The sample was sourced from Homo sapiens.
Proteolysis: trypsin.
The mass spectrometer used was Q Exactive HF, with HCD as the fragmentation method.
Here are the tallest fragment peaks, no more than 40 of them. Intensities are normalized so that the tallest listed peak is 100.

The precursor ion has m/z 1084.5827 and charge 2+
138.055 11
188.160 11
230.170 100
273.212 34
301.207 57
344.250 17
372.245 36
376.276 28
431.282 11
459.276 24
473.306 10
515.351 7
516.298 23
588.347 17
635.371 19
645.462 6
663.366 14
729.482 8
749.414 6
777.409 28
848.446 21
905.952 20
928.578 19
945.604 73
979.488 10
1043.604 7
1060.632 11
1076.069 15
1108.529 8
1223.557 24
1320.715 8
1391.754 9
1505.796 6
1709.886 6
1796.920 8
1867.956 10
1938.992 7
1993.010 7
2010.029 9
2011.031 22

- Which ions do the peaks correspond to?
  230.170 whole tag | 945.604 y6 | 301.207 b1 | 372.245 b2 | 273.212 a1 | 777.409 b6 | 376.276 y1 | 1223.557 b10 | 459.276 b3 | 516.298 b4 | 848.446 b7 | 635.371 a5 | 928.578 y6-NH3 | 344.250 a2 | 1076.069 p-NH3 2+ | 663.366 b5 | 431.282 a3 | 1060.632 y7 | 1867.956 y15 | 979.488 b8 | 1391.754 y10 | 1796.920 y14 | 729.482 y4-NH3 | 1108.529 b9 | 1320.715 y9 | 1043.604 y7-NH3 | 515.351 y2-NH3 | 645.462 y3 | 1505.796 y11 | 749.414 a6 | 1709.886 y13

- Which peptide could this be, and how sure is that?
  [TMT6plex]-AASGFNAMEDAQTLRK[TMT6plex]
Match probability: 99%

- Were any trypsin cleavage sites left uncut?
  1 in total, after R15.

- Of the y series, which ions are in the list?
  y1, y3, y6, y7, y9, y10, y11, y13, y14 and y15.